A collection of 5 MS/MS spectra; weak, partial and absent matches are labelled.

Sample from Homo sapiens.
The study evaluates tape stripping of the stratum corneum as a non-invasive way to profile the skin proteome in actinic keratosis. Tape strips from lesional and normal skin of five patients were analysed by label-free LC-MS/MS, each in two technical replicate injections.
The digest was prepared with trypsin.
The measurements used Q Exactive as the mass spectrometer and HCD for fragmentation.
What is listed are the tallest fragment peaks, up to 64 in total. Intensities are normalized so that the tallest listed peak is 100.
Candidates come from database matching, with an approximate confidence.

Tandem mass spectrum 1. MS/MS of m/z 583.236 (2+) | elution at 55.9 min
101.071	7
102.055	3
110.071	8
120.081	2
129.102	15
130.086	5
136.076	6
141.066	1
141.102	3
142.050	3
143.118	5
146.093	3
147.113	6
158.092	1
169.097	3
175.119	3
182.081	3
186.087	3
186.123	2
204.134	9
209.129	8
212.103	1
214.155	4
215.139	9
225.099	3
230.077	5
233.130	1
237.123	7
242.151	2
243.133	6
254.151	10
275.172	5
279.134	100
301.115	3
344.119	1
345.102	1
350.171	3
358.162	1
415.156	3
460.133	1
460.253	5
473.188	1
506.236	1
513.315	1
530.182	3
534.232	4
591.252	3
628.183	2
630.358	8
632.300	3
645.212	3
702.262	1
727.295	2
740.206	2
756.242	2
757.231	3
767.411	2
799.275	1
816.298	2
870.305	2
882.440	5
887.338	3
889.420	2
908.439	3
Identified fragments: y1 (182.081), y2 (279.134), y3 (350.171), b2 (243.133), b3 (358.162), b4 (473.188), b6 (702.262), b7 (816.298), b8 (887.338), b7-NH3 (799.275), b8-NH3 (870.305), a2 (215.139), int(AP-CO) (141.102), int(NA-CO) (158.092), int(AP) (169.097), int(NA) (186.087), int(DN) (230.077), int(DNA) (301.115), int(NDN) (344.119), int(DDN) (345.102), int(NDNA) (415.156), int(DDND) (460.133), immonium E (102.055), immonium Y (136.076)
First choice: IEDDNDNAPY
Reliability: 0.99
Formula: C48H68N12O22; Taxon: Homo sapiens; Order not fixed by the main ion series: I1-E2, N5-D6

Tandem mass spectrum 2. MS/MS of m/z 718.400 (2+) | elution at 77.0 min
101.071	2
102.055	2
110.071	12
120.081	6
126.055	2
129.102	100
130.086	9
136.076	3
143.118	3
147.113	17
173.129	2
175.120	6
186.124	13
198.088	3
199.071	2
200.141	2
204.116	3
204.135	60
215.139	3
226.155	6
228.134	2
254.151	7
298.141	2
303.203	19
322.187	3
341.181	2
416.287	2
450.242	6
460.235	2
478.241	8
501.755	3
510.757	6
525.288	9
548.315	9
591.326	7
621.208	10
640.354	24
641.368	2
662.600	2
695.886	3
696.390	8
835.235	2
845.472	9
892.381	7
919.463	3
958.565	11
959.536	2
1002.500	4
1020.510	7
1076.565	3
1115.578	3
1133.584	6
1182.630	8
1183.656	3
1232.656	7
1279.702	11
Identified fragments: y1 (147.113), y2 (204.135), y3 (303.203), y4 (416.287), y8 (845.472), y9 (958.565), y10++ (548.315), y12 (1279.702), y12++ (640.354), b2 (254.151), b3 (341.181), b4 (478.241), b5 (591.326), b8 (919.463), b8++ (460.235), b9 (1020.510), b9++ (510.757), b10 (1133.584), b11 (1232.656), y1-NH3 (130.086), y2-H2O (186.124), b9-H2O (1002.500), b9-H2O++ (501.755), b10-H2O (1115.578), a1 (129.102), a2 (226.155), int(TL) (215.139), immonium Q (101.071), immonium E (102.055), immonium H (110.071)
First choice: [Carbamidomethyl]-VPSHLQAETLVGK
Reliability: 0.75

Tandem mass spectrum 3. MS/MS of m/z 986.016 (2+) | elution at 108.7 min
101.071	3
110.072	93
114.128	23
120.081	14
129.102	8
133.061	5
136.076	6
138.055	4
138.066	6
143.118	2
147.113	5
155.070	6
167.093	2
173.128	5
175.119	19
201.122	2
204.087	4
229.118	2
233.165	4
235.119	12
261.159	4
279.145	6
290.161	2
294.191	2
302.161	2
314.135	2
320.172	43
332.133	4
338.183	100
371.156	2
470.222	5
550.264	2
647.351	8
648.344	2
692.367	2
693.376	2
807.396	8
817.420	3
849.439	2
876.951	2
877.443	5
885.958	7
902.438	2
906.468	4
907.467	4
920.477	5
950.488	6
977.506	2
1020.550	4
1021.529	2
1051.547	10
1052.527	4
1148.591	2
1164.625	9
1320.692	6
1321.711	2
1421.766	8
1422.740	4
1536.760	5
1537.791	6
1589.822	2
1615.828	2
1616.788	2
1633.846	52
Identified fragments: y1 (175.119), y5 (647.351), y7 (849.439), y8 (950.488), y9 (1051.547), y10 (1164.625), y12 (1320.692), y13 (1421.766), y14 (1536.760), y15 (1633.846), y15++ (817.420), y16++ (885.958), b2 (201.122), b3 (338.183), b5 (550.264), b8 (807.396), b9 (920.477), b10 (1021.529), y15-H2O (1615.828), y15-NH3 (1616.788), y16-H2O++ (876.951), y16-NH3++ (877.443), b3-H2O (320.172), a2 (173.128), parent-NH3++ (977.506), int(LD) (229.118), int(FL-CO) (233.165), int(HP) (235.119), int(FL) (261.159), int(PDT) (314.135), int(PDTG) (371.156), int(PDTGV) (470.222), immonium H (110.072), immonium F (120.081)
First choice: SIHPDTGVITTTTPFLDR
Reliability: 0.99
Formula: C87H139N23O29; Taxon: Homo sapiens; Order not fixed by the main ion series: S1-I2, G7-V8, P14-D17

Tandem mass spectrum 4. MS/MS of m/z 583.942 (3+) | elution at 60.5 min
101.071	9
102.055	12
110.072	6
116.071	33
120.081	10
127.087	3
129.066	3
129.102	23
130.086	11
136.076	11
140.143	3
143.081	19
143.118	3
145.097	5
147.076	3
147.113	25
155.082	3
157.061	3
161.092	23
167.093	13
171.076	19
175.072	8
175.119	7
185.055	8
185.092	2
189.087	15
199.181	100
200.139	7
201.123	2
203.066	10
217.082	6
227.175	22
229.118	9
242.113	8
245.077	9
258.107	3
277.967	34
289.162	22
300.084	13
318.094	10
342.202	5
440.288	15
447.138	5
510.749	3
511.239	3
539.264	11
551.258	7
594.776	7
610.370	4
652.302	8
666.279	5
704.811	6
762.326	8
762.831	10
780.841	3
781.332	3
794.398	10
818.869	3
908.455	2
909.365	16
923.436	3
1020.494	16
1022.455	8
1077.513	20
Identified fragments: y1 (147.113), y4 (440.288), y6 (794.398), y7 (923.436), y8 (1020.494), y8++ (510.749), y9 (1077.513), y9++ (539.264), y12++ (704.811), y13++ (762.326), y14++ (818.869), b2 (227.175), b3 (342.202), y1-H2O (129.102), y1-NH3 (130.086), y10-H2O++ (594.776), a2 (199.181), int(DSD-H2O) (300.084), int(DSD) (318.094), int(DSDE) (447.138), immonium E (102.055), immonium H (110.072), y13++ M+1 (762.831)
First choice: IIDSDEGPEC[Carbamidomethyl]H[Carbamidomethyl]PPVK
Reliability: 0.90
Formula: C74H116N20O27S; Taxon: Homo sapiens; Order not fixed by the main ion series: S4-E6, C10-H11, P12-V14

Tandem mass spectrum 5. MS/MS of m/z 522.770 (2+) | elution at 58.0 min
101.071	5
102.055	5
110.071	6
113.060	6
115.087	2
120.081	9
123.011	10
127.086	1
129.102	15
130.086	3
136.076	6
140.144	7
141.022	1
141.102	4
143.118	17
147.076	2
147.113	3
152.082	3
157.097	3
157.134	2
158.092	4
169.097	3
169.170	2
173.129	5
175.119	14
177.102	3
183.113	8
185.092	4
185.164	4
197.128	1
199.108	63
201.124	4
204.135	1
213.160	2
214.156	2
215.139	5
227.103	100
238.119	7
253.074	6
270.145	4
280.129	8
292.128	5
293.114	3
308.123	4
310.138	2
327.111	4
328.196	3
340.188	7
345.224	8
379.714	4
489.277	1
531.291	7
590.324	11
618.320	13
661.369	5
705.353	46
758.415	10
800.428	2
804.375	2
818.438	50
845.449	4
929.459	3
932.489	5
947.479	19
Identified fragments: y1 (175.119), y3 (345.224), y5 (531.291), y6 (618.320), y7 (705.353), y8 (818.438), y9 (947.479), b2 (227.103), b3 (340.188), y1-NH3 (158.092), y3-NH3 (328.196), y8-H2O (800.428), a2 (199.108), int(IS-CO) (173.129), int(IS-H2O) (183.113), int(IS) (201.124), immonium E (102.055)
First choice: PEISSGEGLR
Reliability: 0.99
Formula: C43H73N13O17; Taxon: Homo sapiens; Order not fixed by the main ion series: G6-E7, G8-L9